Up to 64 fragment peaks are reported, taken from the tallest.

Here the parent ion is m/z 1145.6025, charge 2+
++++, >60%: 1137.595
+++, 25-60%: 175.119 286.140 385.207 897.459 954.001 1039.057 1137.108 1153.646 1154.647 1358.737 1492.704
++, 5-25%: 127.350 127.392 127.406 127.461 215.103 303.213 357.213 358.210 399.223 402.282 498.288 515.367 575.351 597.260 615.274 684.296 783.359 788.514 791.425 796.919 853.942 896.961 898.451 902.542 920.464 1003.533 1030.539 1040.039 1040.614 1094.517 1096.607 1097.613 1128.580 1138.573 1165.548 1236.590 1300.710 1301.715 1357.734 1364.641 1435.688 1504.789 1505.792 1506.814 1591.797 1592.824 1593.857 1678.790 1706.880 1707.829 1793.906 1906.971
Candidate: VDAVLSNSFGFGGHNSSVIVKR
Confidence: very high
Modified residues: none
Calculated mass: 2289.1866 Da
Mass error: +1.7 ppm
Intensity explained: 29%
Backbone bonds with an ion: 13 of 21
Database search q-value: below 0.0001
Taxon: Akkermansia muciniphila
Residues whose order the peaks leave open: V1-D2, S6-S8, G12-H14, N15-V18
Explained peaks:
m/z 175.12: y1
m/z 303.21: y2
m/z 402.28: y3
m/z 515.37: y4
m/z 902.54: y8
m/z 1153.65: y11
m/z 1300.71: y12
m/z 1357.73: y13
m/z 1504.79: y14
m/z 896.96: y17++
m/z 215.10: b2
m/z 286.14: b3
m/z 385.21: b4
m/z 498.29: b5
m/z 357.21: a4
m/z 399.22: int(DAVL)
m/z 1154.65: y11 isotope

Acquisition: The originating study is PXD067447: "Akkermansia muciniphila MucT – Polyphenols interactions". The origin of the sample is Akkermansia muciniphila ATCC BAA-835. Sample conditions: strain: MucT (ATCC BAA-835); material: cells; medium: basal medium; treatment: vehicle control; time: 12 h. Proteins were cut into peptides with trypsin. Instrument used: Orbitrap Exploris 480. Fragmentation used: HCD.